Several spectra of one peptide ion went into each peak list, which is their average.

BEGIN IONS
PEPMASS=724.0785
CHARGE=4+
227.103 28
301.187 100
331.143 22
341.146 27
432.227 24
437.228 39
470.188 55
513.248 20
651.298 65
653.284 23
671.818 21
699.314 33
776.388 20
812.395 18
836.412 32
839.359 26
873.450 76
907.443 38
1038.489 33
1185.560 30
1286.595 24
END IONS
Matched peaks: 651.298 y5+, 907.443 y8+, 1038.489 y9+, 836.412 y7+, 1185.560 y10+, 839.359 y14-NH3++, 1286.595 y11+, 513.248 int FHDL
Top hit: SSGGGAVFHDLGNTC(+57.02)FTFMAGKPEYDK [60%] or something unlisted [40%]

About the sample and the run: Derived from Escherichia coli. Tandem mass spectra were obtained by HCD.